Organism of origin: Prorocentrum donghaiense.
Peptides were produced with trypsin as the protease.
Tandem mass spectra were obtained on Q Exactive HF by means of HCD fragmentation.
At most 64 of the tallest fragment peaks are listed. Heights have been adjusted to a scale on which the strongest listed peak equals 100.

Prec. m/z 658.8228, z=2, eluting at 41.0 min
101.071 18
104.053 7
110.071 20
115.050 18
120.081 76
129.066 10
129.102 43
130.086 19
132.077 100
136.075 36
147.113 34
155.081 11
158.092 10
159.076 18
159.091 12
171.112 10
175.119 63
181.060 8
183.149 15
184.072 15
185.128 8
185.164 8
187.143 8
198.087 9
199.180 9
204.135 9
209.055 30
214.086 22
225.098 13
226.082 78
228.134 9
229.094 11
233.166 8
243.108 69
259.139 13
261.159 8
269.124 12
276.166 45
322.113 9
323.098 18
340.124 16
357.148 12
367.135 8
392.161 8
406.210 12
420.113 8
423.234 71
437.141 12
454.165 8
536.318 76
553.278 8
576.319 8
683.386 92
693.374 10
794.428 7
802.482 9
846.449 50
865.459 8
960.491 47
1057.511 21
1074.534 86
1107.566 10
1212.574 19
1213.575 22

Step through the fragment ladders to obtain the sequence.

The 2+ precursor ion, m/z 658.8228, has neutral mass 1315.631 Da.

y series, read from the C-terminus, beginning at water plus a proton (19.018):
y1 175.119: +156.101 = R
y2 276.166: +101.047 = T
y3 423.234: +147.068 = F
y4 536.318: +113.084 = L/I
y5 683.386: +147.068 = F
y6 846.449: +163.063 = Y
y7 960.491: +114.042 = N
y8 1074.534: +114.043 = N
From the end of the y ladder to the whole peptide (MH+): 242.10 = possibly N + Q

b-ion series, N-terminus onward, starting at 1.007 (a proton):
b2 243.108: +242.101 = possibly N + Q
b3 357.148: +114.040 = N

Combined: {242.101}NNYFLFTR. These steps give only the mass of each gap. Any L could be I.

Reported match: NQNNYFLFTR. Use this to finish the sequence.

242.101 Da is NQ, whose residues add up to 242.102.
Calculated mass 1315.631 Da; observed 1315.631 Da.

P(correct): 99%
Peak identities: 175.119 y1, 276.166 y2, 423.234 y3, 536.318 y4, 683.386 y5, 846.449 y6, 960.491 y7, 1074.534 y8, 243.108 b2, 357.148 b3, 158.092 y1-NH3, 259.139 y2-NH3, 406.210 y3-NH3, 1057.511 y8-NH3, 225.098 b2-H2O, 226.082 b2-NH3, 340.124 b3-NH3, 454.165 b4-NH3, 229.094 NN internal, 233.166 FL-CO internal, 261.159 FL internal, 101.071 imm. Q, 120.081 imm. F, 136.075 imm. Y